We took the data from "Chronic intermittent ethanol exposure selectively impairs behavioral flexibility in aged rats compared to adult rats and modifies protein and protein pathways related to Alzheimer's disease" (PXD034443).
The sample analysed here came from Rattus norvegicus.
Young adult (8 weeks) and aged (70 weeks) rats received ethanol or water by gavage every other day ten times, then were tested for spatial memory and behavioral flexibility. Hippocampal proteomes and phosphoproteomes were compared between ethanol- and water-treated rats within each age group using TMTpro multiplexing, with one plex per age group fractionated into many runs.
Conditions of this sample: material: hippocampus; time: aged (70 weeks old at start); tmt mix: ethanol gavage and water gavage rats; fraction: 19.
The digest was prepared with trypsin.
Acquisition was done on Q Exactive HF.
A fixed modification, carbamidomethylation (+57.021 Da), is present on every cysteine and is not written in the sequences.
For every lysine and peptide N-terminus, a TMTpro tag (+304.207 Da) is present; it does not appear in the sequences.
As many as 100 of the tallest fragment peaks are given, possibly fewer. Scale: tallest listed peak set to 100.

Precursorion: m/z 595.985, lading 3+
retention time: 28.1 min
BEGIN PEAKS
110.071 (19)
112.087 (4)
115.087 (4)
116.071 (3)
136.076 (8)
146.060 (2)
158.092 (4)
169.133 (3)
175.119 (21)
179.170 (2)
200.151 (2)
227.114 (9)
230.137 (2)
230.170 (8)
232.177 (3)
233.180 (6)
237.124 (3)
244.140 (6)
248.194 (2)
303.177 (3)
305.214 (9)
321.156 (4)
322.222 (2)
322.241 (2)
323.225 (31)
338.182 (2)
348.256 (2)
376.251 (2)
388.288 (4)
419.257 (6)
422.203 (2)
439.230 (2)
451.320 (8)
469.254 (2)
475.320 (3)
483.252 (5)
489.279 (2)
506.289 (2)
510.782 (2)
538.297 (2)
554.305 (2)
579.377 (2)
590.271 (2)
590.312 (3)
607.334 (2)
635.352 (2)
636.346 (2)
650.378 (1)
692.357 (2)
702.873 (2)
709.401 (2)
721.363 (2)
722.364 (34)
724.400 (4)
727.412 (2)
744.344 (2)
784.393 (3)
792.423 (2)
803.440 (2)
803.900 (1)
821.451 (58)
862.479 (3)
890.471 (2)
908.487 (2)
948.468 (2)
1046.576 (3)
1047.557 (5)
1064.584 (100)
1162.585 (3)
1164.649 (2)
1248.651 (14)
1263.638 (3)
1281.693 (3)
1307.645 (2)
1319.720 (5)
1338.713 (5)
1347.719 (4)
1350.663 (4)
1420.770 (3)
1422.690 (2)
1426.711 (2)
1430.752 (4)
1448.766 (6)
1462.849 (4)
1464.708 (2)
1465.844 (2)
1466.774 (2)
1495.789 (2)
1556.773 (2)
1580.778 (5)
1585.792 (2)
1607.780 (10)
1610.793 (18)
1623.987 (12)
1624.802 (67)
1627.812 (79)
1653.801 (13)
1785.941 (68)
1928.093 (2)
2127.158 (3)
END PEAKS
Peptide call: NSTDSRPVSVTYR (confidence 99%)
Stretches of unproven order: V8-S9
Peak identities: [(175.119, "y1 +R"), (338.182, "y2 +Y"), (439.230, "y3 +T"), (538.297, "y4 +V"), (724.400, "y6 +VS"), (821.451, "y7 +P"), (489.279, "y8++ +R"), (1064.584, "y9 +S"), (590.312, "y10++ +D"), (419.257, "b1 +N"), (506.289, "b2 +S"), (607.334, "b3 +T"), (722.364, "b4 +D"), (483.252, "b6++ +SR"), (1248.651, "b9 +PVS"), (1347.719, "b10 +V"), (1448.766, "b11 +T"), (158.092, "y1-NH3"), (321.156, "y2-NH3"), (422.203, "y3-NH3"), (803.440, "y7-H2O"), (1046.576, "y9-H2O"), (1047.557, "y9-NH3"), (1162.585, "y10-NH3"), (1263.638, "y11-NH3"), (1350.663, "y12-NH3"), (948.468, "b6-NH3"), (1430.752, "b11-H2O"), (1319.720, "a10"), (1420.770, "a11"), (1785.941, "parent"), (112.087, "immonium R-NH3"), (136.076, "immonium Y"), (305.214, "tag ion")]